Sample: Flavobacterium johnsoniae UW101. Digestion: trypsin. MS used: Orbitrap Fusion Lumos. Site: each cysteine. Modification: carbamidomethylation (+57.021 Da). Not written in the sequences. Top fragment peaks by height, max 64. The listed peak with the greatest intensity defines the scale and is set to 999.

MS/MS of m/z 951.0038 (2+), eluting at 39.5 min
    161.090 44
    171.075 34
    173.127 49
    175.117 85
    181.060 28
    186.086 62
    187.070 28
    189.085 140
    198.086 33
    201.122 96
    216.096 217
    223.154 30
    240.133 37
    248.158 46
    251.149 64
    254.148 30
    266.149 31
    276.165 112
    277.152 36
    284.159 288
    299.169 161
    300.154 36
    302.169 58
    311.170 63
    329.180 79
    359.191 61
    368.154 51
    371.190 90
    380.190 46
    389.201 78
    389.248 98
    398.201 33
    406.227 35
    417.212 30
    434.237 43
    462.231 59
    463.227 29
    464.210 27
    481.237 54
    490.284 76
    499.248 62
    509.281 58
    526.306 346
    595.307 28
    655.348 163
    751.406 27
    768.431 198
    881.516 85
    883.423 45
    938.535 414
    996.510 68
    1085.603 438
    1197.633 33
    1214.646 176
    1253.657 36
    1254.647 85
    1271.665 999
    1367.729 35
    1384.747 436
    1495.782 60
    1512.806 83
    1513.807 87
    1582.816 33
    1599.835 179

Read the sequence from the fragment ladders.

The precursor's neutral mass is 1899.993 Da, given m/z 951.0038 and charge 2+.

y series read C-terminus first; origin at water plus a proton (19.018):
y1 175.117: +156.099 = R
y2 276.165: +101.048 = T
y3 389.248: +113.083 = L/I
y4 526.306: +137.058 = H
y5 655.348: +129.042 = E
y6 768.431: +113.083 = L/I
y7 881.516: +113.085 = L/I
y8 938.535: +57.019 = G
y9 1085.603: +147.068 = F
y10 1214.646: +129.043 = E
y11 1271.665: +57.019 = G
y12 1384.747: +113.082 = L/I
y13 1512.806: +128.059 = Q
y14 1599.835: +87.029 = S
Subtracting the last y ion from MH+: 301.17 = an unread stretch

b ladder, read from the N-terminal end, beginning with a proton (1.007):
b2 189.085: +188.078 = tentatively G + M, or S + T, order unknown
b3 302.169: +113.084 = L/I
b4 389.201: +87.032 = S

Putting the steps together: [188.078 Da]LSQLGEFGLLEHLTR. This is not a full sequence. L = Leu or Ile.

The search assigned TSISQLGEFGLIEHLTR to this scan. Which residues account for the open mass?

Gap 188.078 -> TS (188.080)
The whole peptide comes to 1900.005 Da, against 1899.993 measured.

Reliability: 99%
Interpreted peaks: a2 at 161.09; b2-H2O at 171.08; int(SI-CO) at 173.13; y1 at 175.12; int(GE) at 187.07; b2 at 189.09; int(SQ-H2O) at 198.09; int(SI) at 201.12; int(SQ) at 216.10; int(HL-CO) at 223.15; int(HL) at 251.15; y2 at 276.17; b3-H2O at 284.16; int(QLG) at 299.17; int(LGE) at 300.15; b3 at 302.17; int(ISQ-H2O) at 311.17; int(ISQ) at 329.18; b4-H2O at 371.19; int(IEH) at 380.19; b4 at 389.20; y3 at 389.25; int(EHLT) at 481.24; b5-H2O at 499.25; y4-NH3 at 509.28; y4 at 526.31; y5 at 655.35; y6-NH3 at 751.41; y6 at 768.43; y7 at 881.52; y8 at 938.54; y9 at 1085.60; y10 at 1214.65; y11-H2O at 1253.66; y11-NH3 at 1254.65; y11 at 1271.67; y12-NH3 at 1367.73; y12 at 1384.75; y13-NH3 at 1495.78; y13 at 1512.81; y13 iso1 at 1513.81; y14-NH3 at 1582.82; y14 at 1599.84